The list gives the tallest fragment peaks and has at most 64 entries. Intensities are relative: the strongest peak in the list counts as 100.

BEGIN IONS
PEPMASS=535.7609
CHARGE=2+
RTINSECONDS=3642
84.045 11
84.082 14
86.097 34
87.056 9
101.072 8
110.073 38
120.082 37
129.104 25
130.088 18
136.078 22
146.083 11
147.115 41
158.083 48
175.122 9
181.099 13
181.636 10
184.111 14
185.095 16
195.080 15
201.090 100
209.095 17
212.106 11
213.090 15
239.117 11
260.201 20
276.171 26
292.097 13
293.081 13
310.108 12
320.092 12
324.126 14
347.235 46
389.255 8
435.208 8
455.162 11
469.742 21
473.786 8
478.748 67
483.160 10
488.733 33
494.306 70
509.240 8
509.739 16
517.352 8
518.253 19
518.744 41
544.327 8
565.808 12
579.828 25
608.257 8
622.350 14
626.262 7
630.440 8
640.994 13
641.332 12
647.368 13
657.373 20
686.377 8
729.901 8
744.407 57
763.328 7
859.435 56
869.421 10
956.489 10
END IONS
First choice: NPDSYFSLK
Probability correct: 0.90
Not ruled out: NPDSYFSIK (confidence 0.05)
Formula: C49H71N11O16; Theoretical neutral mass: 1069.5080 Da; Precursor neutral mass: 1069.507 Da; Stretches of unproven order: none
Assignments (top candidate):
84.08,immonium K-NH3
86.10,immonium L/I
87.06,a1+
120.08,immonium F
129.10,y1-H2O+
130.09,y1-NH3+
136.08,immonium Y
147.12,y1+
184.11,a2+
185.10,internal PD-CO
195.08,b2-NH3+
212.11,b2+
213.09,internal PD
260.20,y2+
310.11,b3-NH3+
347.24,y3+
469.74,y8-H2O++
478.75,y8++
494.31,y4+
657.37,y5+
744.41,y6+
859.44,y7+
956.49,y8+

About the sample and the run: Species: Arabidopsis thaliana. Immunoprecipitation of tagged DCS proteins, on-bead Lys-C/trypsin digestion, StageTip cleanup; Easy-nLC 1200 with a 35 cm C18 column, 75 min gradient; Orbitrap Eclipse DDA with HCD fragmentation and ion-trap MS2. Recorded for this sample: genotype: DCS3 overexpression (HA tag); treatment: immunoprecipitation bait DCS3 (HA tag). The proteins underwent trypsin digestion. Fragmentation was carried out by HCD.